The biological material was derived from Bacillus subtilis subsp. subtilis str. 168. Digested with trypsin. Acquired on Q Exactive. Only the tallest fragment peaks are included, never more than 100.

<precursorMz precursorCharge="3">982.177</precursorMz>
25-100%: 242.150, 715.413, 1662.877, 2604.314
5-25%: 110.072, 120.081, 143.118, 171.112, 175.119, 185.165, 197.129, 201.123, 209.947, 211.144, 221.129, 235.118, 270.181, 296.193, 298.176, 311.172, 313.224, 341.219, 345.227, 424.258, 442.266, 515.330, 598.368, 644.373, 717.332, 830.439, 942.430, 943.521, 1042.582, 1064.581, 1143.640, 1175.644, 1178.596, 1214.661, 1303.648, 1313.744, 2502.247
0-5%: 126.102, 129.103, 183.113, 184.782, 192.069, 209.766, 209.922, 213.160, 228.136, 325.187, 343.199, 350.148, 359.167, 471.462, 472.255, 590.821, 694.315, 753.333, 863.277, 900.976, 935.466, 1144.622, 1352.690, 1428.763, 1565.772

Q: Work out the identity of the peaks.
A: 175.119 [y1 +R] | 345.227 [y3 +AV] | 515.330 [y5 +GI] | 644.373 [y6 +E] | 715.413 [y7 +A] | 830.439 [y8 +D] | 943.521 [y9 +L] | 1042.582 [y10 +V] | 1143.640 [y11 +T] | 1214.661 [y12 +A] | 1313.744 [y13 +V] | 1428.763 [y14 +D] | 1662.877 [y16 +PH] | 1178.596 [y22 2+] | 2604.314 [y24 +TF] | 242.150 [b3 +AGL] | 341.219 [b4 +V] | 442.266 [b5 +T] | 424.258 [b5-H2O] | 313.224 [a4] | 143.118 [internal GL-CO] | 171.112 [internal GL] | 183.113 [internal VT-H2O] | 185.165 [internal LV-CO] | 201.123 [internal VT] | 213.160 [internal LV] | 228.136 [internal NL] | 235.118 [internal HP] | 270.181 [internal GLV] | 350.148 [internal PHD] | 110.072 [imm. H] | 120.081 [imm. F]

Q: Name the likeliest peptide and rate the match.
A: {"AGLVTFNLDDVHPHDVATVLDAEGIAVR": "99%"}

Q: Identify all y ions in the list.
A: y1, y3, y5, y6, y7, y8, y9, y10, y11, y12, y13, y14, y16, y22 and y24.

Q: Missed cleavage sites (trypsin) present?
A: No site was missed.

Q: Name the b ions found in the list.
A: b3, b4 and b5.

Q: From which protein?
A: Cysteine desulfurase SufS (sufS, O32164), residues 329 to 356.